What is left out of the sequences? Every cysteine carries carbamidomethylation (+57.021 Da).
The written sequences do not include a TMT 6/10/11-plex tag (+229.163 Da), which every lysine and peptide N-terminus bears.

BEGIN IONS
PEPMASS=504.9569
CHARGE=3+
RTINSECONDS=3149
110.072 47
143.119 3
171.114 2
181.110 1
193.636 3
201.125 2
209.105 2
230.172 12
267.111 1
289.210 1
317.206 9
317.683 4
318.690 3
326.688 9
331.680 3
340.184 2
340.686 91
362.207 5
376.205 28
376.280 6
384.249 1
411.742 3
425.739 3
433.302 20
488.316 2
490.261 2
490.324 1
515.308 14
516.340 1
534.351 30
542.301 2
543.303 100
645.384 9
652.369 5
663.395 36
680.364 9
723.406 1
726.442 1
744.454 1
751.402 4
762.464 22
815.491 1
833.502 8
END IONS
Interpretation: SPEHAVETGK (confidence 0.99)
Modifications: only the fixed ones
Formula: C60[13C]8H111N15[15N]2O21
Mass error: +9.2 ppm
Intensity explained: 93%
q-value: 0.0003
Protein: Radical SAM domain protein (Dhaf_2654, B8FW68)
Location: 178-187
Annotated peaks:
y1 +K 376.280
y2 +G 433.302
y3 +T 534.351
y4 +E 663.395
y5 +V 762.464
y6 +A 833.502
b1 +S 317.206
b3 +PE 543.303
b4 +H 680.364
b4²⁺ 340.686
b5 +A 751.402
b5²⁺ 376.205
b6²⁺ +V 425.739
b7²⁺ +E 490.261
y3-H2O 516.340
y4-H2O 645.384
y5-H2O 744.454
y6-H2O 815.491
b4-H2O²⁺ 331.680
a1 289.210
a3 515.308
a4 652.369
a5 723.406
int. AV-CO 143.119
int. AV 171.114
int. HA-CO 181.110
int. HA 209.105
int. EH 267.111
imm(H) 110.072
intact tag 230.172

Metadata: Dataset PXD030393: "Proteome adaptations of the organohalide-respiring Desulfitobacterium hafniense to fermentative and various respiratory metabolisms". Organism: Desulfitobacterium hafniense DCB-2. Conditions of this sample: strain: DCB-2; material: cells; extract: OFF-Gel peptide fraction; fraction: 05. The sample was digested using trypsin. Instrument: Orbitrap Fusion Lumos (fragmentation by HCD).